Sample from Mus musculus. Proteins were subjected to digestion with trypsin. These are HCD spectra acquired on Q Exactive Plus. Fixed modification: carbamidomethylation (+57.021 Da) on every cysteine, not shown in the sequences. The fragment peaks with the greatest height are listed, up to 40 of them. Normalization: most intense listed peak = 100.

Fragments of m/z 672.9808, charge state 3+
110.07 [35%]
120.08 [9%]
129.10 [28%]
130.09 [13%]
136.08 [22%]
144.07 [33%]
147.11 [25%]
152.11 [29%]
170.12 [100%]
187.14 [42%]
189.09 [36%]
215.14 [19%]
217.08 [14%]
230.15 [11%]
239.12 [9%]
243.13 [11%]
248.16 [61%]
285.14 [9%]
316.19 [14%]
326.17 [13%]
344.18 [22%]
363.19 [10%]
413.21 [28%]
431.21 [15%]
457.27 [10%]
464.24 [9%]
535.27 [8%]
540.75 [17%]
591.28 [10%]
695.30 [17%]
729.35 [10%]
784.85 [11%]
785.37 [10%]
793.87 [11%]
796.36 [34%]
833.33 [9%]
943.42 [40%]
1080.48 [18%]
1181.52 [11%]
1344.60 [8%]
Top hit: DTK(hib)EIYTHFTCATDTK
Probability: 90%
Chemical formula: C87H133N21O32S; Monoisotopic mass: 2015.9146 Da; Error: +2.9 ppm; Precursor neutral mass: 2015.921 Da; Residues the ladder does not order: D1-T2
Ions assigned:
* 110.07 = immonium H
* 120.08 = immonium F
* 129.10 = y1-H2O
* 130.09 = y1-NH3
* 136.08 = immonium Y
* 147.11 = y1
* 189.09 = a2
* 215.14 = int(EI-CO)
* 217.08 = b2
* 230.15 = y2-H2O
* 239.12 = int(TH)
* 243.13 = int(EI)
* 248.16 = y2
* 285.14 = int(HF)
* 316.19 = int(TK(hib))
* 326.17 = int(K(hib)E-H2O)
* 344.18 = int(K(hib)E)
* 363.19 = y3
* 413.21 = b3-H2O
* 431.21 = b3
* 457.27 = int(K(hib)EI)
* 464.24 = y4
* 535.27 = y5
* 540.75 = y9++
* 591.28 = y10++
* 695.30 = y6
* 729.35 = y12++
* 784.85 = y13-H2O++
* 793.87 = y13++
* 796.36 = y7
* 943.42 = y8
* 1080.48 = y9
* 1181.52 = y10
* 1344.60 = y11